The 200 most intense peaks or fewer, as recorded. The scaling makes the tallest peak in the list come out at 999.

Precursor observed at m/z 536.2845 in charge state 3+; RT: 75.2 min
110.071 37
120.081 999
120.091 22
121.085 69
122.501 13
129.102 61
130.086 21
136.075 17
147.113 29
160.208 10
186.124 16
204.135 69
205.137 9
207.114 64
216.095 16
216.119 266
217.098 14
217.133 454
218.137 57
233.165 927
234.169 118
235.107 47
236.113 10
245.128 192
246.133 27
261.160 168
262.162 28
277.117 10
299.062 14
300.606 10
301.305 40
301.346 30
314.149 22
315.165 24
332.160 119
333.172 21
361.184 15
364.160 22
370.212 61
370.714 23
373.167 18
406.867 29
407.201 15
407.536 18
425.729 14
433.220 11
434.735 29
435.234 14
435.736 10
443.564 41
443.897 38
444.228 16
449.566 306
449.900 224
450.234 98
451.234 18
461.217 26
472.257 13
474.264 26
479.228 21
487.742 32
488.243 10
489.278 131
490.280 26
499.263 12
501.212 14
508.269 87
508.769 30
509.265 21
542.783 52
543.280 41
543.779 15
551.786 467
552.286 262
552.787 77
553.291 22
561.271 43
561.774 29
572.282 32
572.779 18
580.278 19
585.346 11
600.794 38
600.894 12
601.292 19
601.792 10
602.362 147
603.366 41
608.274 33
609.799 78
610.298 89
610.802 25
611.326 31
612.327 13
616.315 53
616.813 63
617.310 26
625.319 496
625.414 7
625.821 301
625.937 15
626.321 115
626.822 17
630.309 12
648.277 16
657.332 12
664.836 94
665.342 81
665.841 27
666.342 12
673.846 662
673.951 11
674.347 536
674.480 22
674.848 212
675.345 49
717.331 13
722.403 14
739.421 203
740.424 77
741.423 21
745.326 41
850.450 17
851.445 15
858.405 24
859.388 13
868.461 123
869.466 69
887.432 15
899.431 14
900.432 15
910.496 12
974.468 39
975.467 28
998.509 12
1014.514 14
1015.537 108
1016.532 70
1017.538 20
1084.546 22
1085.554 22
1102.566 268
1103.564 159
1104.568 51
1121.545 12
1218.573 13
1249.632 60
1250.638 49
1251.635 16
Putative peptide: FLPFSFEHIREGK
Confidence: near certain
Formula: C77H111N19O19; Mass error: +0.8 ppm; Intensity explained: 86%; Bonds covered: 10 of 12; From protein: V-type proton ATPase 116 kDa subunit a 1 (Atp6v0a1, Q9Z1G4); Neutral mass: 1605.832 Da; Order not fixed by the main ion series: F1-L2, R10-E11
Fragment assignments:
  147.11 y1
  204.14 y2
  489.28 y4
  602.36 y5
  739.42 y6
  370.21 y6²⁺
  868.46 y7
  434.74 y7²⁺
  1015.54 y8
  508.27 y8²⁺
  1102.57 y9
  551.79 y9²⁺
  1249.63 y10
  625.32 y10²⁺
  673.85 y11²⁺
  449.57 y11³⁺
  261.16 b2
  129.10 y1-H2O
  130.09 y1-NH3
  186.12 y2-H2O
  315.17 y3-H2O
  850.45 y7-H2O
  425.73 y7-H2O²⁺
  998.51 y8-NH3
  499.26 y8-H2O²⁺
  1084.55 y9-H2O
  542.78 y9-H2O²⁺
  616.32 y10-H2O²⁺
  664.84 y11-H2O²⁺
  233.17 a2
  207.11 internal FS-CO
  217.10 internal FS-H2O
  217.13 internal PF-CO
  235.11 internal FS
  245.13 internal PF
  277.12 internal FE
  314.15 internal PFS-H2O
  332.16 internal PFS
  479.23 internal PFSF
  501.21 internal SFEH
  608.27 internal PFSFE
  745.33 internal PFSFEH
  110.07 Imm-H
  120.08 Imm-F
  121.09 Imm-F isotope
  205.14 y2 isotope
  218.14 internal PF-CO isotope
  234.17 a2 isotope
  236.11 internal FS isotope
  246.13 internal PF isotope
  262.16 b2 isotope
  370.71 y6²⁺ isotope
  435.23 y7²⁺ isotope
  435.74 y7²⁺ 2nd isotope
  449.90 y11³⁺ isotope
  450.23 y11³⁺ 2nd isotope
  490.28 y4 isotope
  508.77 y8²⁺ isotope
  543.28 y9-H2O²⁺ isotope
  543.78 y9-H2O²⁺ 2nd isotope
  552.29 y9²⁺ isotope
  552.79 y9²⁺ 2nd isotope
  553.29 y9²⁺ 3rd isotope
  603.37 y5 isotope
  616.81 y10-H2O²⁺ isotope
  617.31 y10-H2O²⁺ 2nd isotope
  625.82 y10²⁺ isotope
  626.32 y10²⁺ 2nd isotope
  626.82 y10²⁺ 3rd isotope
  665.34 y11-H2O²⁺ isotope
  665.84 y11-H2O²⁺ 2nd isotope
  666.34 y11-H2O²⁺ 3rd isotope
  674.35 y11²⁺ isotope
  674.85 y11²⁺ 2nd isotope
  675.35 y11²⁺ 3rd isotope
  740.42 y6 isotope
  741.42 y6 2nd isotope
  869.47 y7 isotope
  1016.53 y8 isotope
  1017.54 y8 2nd isotope
  1085.55 y9-H2O isotope
  1103.56 y9 isotope
  1104.57 y9 2nd isotope
  1250.64 y10 isotope
  1251.64 y10 2nd isotope

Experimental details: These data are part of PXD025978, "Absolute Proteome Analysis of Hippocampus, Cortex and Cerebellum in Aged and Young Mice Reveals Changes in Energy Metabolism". The specimen is from Mus musculus. Enzyme used for proteolysis: trypsin. Measured on Q Exactive HF (HCD).